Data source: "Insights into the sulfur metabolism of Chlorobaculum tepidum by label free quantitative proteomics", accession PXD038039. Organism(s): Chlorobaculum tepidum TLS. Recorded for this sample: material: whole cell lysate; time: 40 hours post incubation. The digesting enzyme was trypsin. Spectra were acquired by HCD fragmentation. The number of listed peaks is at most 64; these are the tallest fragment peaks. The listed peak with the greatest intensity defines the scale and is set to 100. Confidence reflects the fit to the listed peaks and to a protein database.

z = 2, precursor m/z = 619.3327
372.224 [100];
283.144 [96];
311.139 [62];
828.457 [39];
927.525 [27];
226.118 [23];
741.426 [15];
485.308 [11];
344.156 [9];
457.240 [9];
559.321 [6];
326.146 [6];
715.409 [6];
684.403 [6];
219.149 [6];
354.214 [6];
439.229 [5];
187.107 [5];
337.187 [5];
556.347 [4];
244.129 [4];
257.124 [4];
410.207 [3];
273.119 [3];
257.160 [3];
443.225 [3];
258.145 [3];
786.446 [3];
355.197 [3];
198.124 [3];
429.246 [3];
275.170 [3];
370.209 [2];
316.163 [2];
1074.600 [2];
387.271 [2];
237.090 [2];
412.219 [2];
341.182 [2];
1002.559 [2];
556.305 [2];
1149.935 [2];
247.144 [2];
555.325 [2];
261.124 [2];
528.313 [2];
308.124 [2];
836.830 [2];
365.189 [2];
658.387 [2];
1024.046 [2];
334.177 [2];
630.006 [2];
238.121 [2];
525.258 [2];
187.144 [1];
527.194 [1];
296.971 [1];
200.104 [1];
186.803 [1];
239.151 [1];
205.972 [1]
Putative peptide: YFVSGGAALPQK, 0.99
Modified residues: none; Theoretical neutral mass: 1236.6503 Da; Precursor mass error: +0.5 ppm; Intensity explained: 81%; Bond coverage: 9 of 11; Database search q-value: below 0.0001; Protein match: Long-chain-fatty-acid--CoA ligase, putative (CT1156, Q8KD98); Position in protein: 391-402; Precursor neutral mass: 1236.651 Da
Annotation:
372.224 [100] <y3>;
283.144 [96] <a2>;
311.139 [62] <b2>;
828.457 [39] <y9>;
927.525 [27] <y10>;
226.118 [23] <internal PQ>;
741.426 [15] <y8>;
485.308 [11] <y4>;
344.156 [9] <?>;
457.240 [9] <?>;
559.321 [6] <?>;
326.146 [6] <?>;
715.409 [6] <?>;
684.403 [6] <y7>;
219.149 [6] <internal FV-CO>;
354.214 [6] <y3-H2O>;
439.229 [5] <?>;
187.107 [5] <internal VS>;
337.187 [5] <?>;
556.347 [4] <y5>;
244.129 [4] <internal VSG>;
257.124 [4] <internal GGAA>;
410.207 [3] <b3>;
273.119 [3] <internal SGGA>;
257.160 [3] <y2-H2O>;
443.225 [3] <?>;
258.145 [3] <y2-NH3>;
786.446 [3] <?>;
355.197 [3] <y3-NH3>;
198.124 [3] <internal PQ-CO>;
429.246 [3] <?>;
275.170 [3] <y2>;
370.209 [2] <?>;
316.163 [2] <internal FVS-H2O>;
1074.600 [2] <y11>;
387.271 [2] <?>;
237.090 [2] <?>;
412.219 [2] <?>;
341.182 [2] <?>;
1002.559 [2] <?>;
556.305 [2] <?>;
1149.935 [2] <?>;
247.144 [2] <internal FV>;
555.325 [2] <?>;
261.124 [2] <?>;
528.313 [2] <?>;
308.124 [2] <?>;
836.830 [2] <?>;
365.189 [2] <?>;
658.387 [2] <?>;
1024.046 [2] <?>;
334.177 [2] <internal FVS>;
630.006 [2] <?>;
238.121 [2] <?>;
525.258 [2] <?>;
187.144 [1] <?>;
527.194 [1] <?>;
296.971 [1] <?>;
200.104 [1] <internal GAA>;
186.803 [1] <?>;
239.151 [1] <?>;
205.972 [1] <?>
Likely also present: LM[+15.9949]AHDENNEAGVGDLVR, 3+, precursor 619.29. Ions: b2 261.124, y3 387.271, y5 559.321, y6 658.387, y7 715.409, y8 786.446